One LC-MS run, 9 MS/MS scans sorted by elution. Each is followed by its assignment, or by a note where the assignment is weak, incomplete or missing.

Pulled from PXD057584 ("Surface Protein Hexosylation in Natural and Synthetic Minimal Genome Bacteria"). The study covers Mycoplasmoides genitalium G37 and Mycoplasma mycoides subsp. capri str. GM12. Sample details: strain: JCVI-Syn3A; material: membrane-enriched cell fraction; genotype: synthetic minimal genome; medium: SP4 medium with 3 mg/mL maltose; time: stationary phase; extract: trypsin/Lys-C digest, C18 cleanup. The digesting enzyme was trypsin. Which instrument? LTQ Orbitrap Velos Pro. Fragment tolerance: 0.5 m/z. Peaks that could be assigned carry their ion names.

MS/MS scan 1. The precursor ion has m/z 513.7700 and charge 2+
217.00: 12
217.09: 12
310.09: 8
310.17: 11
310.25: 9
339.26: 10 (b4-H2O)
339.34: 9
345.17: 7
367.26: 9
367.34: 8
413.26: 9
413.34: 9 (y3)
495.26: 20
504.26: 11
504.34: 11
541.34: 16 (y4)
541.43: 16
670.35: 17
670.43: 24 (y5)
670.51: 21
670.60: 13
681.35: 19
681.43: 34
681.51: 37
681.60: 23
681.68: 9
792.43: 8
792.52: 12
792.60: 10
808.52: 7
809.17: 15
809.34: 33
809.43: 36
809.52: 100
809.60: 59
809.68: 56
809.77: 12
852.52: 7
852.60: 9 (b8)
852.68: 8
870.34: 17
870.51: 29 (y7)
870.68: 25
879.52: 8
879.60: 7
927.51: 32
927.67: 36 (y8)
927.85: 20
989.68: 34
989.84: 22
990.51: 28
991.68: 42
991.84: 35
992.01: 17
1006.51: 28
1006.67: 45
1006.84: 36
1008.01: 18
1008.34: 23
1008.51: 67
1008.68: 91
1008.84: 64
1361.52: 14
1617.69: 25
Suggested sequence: VGSLEQTHR
ID confidence: 90%

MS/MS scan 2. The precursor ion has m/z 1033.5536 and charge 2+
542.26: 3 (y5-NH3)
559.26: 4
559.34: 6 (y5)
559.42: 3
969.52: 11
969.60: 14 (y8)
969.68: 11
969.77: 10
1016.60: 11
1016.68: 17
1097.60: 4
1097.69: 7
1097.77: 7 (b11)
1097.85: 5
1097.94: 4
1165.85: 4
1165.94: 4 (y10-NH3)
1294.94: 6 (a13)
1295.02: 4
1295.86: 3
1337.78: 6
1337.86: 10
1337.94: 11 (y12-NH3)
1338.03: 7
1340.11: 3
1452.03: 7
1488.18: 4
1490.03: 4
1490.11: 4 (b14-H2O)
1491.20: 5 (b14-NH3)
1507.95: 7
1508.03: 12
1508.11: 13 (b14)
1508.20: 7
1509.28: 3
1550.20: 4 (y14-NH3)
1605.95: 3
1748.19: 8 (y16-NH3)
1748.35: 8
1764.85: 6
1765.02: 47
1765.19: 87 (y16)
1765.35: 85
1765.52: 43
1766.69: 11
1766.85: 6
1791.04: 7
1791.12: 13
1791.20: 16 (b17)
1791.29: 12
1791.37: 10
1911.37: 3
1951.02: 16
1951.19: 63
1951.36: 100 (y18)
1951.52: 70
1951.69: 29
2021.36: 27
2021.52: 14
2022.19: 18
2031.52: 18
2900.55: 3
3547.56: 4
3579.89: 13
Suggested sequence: DADVVVITAGRPQK(+57.02)PGETR
ID confidence: 40%
Runners-up: something else - 60%

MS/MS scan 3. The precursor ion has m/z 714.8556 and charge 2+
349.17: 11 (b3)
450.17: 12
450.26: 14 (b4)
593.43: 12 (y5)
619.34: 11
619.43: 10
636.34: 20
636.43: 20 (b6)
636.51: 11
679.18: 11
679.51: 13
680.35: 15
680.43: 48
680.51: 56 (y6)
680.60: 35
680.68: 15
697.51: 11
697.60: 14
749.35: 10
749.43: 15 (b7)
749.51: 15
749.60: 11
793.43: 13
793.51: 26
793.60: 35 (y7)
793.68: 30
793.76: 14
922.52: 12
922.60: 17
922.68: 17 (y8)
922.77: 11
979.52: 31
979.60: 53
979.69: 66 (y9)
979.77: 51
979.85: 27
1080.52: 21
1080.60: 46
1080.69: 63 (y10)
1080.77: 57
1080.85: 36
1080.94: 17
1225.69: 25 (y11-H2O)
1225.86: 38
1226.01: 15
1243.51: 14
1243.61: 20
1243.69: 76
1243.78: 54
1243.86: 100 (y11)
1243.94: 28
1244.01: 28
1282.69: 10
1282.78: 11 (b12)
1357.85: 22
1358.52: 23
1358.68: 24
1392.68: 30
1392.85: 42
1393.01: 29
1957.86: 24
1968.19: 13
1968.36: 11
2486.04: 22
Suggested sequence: (+57.02)-GAYTGEISTTMLK
ID confidence: 35%
Runners-up: something else - 65%

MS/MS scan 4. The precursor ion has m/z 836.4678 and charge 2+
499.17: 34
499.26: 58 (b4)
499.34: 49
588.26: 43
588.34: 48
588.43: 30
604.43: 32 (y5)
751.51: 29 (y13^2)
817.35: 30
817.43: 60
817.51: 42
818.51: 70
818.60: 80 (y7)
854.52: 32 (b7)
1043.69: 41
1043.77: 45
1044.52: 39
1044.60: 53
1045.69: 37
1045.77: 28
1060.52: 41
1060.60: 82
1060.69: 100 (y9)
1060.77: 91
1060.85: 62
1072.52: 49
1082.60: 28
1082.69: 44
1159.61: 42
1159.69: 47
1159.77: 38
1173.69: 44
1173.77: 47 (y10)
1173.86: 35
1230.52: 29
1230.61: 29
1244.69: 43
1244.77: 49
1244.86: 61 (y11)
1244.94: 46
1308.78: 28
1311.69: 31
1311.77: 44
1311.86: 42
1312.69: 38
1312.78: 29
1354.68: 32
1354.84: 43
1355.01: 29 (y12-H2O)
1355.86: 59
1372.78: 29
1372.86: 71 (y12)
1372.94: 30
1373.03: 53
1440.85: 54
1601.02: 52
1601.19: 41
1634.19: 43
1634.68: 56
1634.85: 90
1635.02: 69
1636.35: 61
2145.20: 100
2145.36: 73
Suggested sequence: (+57.02)-LEQAINQTITDLKK
ID confidence: 35%
Runners-up: something else - 65%

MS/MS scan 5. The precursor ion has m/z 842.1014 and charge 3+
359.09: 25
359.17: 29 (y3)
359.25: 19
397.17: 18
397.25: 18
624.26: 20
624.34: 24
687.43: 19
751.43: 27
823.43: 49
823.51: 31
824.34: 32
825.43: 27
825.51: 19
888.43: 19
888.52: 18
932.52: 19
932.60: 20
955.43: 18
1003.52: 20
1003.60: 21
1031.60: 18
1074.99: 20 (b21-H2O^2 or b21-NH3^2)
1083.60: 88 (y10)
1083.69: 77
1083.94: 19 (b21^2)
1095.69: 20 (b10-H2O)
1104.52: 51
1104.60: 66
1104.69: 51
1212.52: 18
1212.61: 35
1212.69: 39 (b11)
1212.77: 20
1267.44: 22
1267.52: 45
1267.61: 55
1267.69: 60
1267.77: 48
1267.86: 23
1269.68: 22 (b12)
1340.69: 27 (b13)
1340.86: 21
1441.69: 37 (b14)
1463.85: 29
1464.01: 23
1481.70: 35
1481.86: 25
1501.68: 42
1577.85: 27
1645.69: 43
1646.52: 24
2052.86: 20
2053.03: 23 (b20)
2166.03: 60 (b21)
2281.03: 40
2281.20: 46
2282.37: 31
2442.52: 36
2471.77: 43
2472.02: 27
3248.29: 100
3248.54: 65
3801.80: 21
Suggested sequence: (+57.02)-VEVVEENASVVGATPVSNDVLPSR
ID confidence: 40%
Runners-up: something else - 60%

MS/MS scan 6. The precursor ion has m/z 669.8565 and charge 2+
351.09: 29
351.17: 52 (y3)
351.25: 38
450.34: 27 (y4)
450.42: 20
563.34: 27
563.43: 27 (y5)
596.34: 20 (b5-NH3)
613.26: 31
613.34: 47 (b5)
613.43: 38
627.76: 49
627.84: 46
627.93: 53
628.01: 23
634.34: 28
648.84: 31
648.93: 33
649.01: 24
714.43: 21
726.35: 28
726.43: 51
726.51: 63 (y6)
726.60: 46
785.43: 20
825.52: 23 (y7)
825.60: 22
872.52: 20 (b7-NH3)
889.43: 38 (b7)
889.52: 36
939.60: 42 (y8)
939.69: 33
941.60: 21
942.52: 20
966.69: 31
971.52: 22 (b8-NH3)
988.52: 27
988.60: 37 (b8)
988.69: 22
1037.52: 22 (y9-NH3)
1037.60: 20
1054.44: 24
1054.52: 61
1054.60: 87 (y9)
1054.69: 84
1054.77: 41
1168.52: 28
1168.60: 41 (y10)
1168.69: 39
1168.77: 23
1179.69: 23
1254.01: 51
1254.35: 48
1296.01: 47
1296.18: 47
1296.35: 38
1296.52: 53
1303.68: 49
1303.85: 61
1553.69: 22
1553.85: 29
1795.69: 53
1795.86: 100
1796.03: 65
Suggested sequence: (+57.02)-INDNVYLVFGK
ID confidence: 65%
Runners-up: something else - 35%

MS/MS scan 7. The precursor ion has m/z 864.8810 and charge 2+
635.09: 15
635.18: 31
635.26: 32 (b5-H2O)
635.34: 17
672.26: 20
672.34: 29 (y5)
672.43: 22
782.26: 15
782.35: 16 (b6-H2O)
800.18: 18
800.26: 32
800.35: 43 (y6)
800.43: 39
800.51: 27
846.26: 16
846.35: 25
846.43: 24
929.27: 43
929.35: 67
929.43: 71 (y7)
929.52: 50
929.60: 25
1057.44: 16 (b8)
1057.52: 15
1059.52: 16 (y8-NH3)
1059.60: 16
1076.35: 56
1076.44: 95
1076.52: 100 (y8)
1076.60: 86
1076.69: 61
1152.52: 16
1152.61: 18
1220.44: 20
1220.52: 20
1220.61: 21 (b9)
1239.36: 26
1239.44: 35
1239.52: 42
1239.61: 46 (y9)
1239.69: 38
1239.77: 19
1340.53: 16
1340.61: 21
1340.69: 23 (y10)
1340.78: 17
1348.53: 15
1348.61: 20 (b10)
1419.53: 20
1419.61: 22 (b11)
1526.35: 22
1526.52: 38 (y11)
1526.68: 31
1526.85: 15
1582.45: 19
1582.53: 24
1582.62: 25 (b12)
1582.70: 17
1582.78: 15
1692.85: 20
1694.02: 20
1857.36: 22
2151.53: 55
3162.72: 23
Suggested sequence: SDWTYFEQYQAYK
ID confidence: 99%

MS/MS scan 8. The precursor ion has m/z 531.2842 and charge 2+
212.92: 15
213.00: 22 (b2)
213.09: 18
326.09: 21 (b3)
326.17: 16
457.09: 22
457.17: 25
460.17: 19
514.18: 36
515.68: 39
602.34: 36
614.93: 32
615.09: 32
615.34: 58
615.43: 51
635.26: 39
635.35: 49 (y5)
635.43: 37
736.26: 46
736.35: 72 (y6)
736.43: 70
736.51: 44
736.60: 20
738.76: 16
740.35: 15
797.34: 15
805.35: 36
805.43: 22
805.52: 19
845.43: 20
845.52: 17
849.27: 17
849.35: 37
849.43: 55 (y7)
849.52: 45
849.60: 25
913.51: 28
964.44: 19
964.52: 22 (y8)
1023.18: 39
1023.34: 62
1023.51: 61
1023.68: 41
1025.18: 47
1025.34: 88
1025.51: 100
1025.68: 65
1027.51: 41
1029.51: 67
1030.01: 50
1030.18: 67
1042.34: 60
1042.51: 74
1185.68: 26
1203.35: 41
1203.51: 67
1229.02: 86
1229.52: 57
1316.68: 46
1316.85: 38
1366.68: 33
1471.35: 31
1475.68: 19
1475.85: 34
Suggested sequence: PDITFELAR
ID confidence: 65%
Runners-up: something else - 35%

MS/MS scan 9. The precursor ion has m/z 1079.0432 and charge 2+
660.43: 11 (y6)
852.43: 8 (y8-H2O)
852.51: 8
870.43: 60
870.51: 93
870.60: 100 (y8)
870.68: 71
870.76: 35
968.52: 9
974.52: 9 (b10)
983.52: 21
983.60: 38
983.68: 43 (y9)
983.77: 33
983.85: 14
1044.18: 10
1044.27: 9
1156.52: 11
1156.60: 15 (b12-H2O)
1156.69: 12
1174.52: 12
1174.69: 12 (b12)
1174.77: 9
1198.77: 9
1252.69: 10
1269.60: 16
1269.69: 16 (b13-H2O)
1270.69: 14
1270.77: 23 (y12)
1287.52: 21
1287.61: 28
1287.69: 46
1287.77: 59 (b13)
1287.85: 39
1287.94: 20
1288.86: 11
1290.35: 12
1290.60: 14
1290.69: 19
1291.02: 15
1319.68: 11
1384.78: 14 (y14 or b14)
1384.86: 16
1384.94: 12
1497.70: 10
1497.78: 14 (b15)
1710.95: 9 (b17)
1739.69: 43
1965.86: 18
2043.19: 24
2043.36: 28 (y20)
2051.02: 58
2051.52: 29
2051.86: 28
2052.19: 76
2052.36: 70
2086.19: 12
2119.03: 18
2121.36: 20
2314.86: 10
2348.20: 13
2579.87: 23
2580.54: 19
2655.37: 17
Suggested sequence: NPGIFDEGGSSILPINVGNEK
ID confidence: 90%